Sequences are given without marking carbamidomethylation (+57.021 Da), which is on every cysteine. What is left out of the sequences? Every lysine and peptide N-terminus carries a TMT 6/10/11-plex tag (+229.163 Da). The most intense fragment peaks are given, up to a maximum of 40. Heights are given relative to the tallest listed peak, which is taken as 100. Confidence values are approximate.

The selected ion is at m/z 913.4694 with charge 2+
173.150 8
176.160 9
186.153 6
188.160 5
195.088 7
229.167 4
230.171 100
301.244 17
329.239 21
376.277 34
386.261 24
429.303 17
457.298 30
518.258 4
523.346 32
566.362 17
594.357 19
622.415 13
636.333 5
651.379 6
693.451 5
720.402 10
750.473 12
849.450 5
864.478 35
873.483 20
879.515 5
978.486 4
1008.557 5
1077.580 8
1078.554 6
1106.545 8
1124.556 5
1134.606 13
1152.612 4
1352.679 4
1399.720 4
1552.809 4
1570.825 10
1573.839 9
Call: VGAHGS(+79.97)EEGAVFK [firm, 99%]
PTMs: phosphorylation on S6
Formula: C72[13C]8H127N18[15N]2O26P
Monoisotopic mass: 1824.9177 Da
Explained intensity: 84%
Protein match: Cytoskeleton-associated protein 4 (Ckap4, Q8BMK4)
Neutral mass: 1824.924 Da
Annotation:
173.150 8 ?
176.160 9 ?
186.153 6 ?
188.160 5 ?
195.088 7 internal HG
229.167 4 ?
230.171 100 whole tag
301.244 17 a1
329.239 21 b1
376.277 34 y1
386.261 24 b2
429.303 17 a3
457.298 30 b3
518.258 4 b9-H3PO4²⁺
523.346 32 y2
566.362 17 a4
594.357 19 b4
622.415 13 y3
636.333 5 y10-H3PO4²⁺
651.379 6 b5
693.451 5 y4
720.402 10 b6-H3PO4
750.473 12 y5
849.450 5 b7-H3PO4
864.478 35 prec-H3PO4²⁺
873.483 20 ?
879.515 5 y6
978.486 4 b8-H3PO4
1008.557 5 y7
1077.580 8 y8-H3PO4
1078.554 6 ?
1106.545 8 b10-H3PO4
1124.556 5 ?
1134.606 13 y9-H3PO4
1152.612 4 ?
1352.679 4 b12-H3PO4
1399.720 4 y12-H3PO4
1552.809 4 ?
1570.825 10 ?
1573.839 9 ?

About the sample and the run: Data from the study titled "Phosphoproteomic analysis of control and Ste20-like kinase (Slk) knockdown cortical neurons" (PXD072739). Material from Mus musculus was analysed. Digested with trypsin. Spectra from Q Exactive, fragmentation method HCD.